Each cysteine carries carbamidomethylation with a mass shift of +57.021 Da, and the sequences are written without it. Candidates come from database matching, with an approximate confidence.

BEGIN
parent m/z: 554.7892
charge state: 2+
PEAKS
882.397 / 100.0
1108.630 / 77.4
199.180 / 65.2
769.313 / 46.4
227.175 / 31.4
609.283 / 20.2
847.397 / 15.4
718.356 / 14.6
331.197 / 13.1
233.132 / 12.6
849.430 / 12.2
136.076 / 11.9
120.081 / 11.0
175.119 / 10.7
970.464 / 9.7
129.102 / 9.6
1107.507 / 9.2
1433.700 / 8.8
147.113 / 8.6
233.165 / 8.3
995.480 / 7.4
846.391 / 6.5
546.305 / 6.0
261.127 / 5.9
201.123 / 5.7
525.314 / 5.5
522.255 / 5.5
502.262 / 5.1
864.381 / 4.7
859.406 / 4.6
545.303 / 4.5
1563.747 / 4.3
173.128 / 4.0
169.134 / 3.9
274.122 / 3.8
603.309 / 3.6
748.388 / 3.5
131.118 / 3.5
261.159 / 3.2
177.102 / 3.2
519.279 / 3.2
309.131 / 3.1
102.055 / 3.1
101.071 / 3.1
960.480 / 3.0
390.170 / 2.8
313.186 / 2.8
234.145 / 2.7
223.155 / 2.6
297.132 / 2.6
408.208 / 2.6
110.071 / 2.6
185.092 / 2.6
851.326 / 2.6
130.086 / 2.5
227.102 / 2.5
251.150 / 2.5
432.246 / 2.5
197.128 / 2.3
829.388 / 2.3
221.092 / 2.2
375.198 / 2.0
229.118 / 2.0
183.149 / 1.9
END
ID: LILCSNSSSK, probability 99%
Modified residues: only the fixed ones
Molecular formula: C45H81N13O17S
Error: +4.0 ppm
Cleavages seen: 8 of 9
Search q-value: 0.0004
Residues the ladder does not order: none
Identified fragments: y1-H2O = 129.102; y1-NH3 = 130.086; y1 = 147.113; a2 = 199.180; b2 = 227.175; y2 = 234.145; int. LC = 274.122; y4 = 408.208; y5 = 522.255; y6 = 609.283; y7 = 769.313; y8-H2O = 864.381; y8 = 882.397; y9 = 995.480

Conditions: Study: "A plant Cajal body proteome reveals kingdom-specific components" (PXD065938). Sampled organism(s): Nicotiana benthamiana. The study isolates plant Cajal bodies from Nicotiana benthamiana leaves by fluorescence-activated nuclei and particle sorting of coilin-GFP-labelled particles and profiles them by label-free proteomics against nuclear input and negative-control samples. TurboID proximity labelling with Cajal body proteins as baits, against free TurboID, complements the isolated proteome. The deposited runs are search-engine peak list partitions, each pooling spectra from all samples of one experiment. Conditions of this sample: material: leaf nuclear fractions and isolated Cajal bodies; extract: fluorescence-activated sorted nuclei and particles, crosslink reversed; method: label-free, Orbitrap Exploris 480, top20 HCD; pooled peak list. Proteolysis: trypsin. These are deconvoluted peaks, so an ion of higher charge, the precursor included, can appear at its 1+ m/z.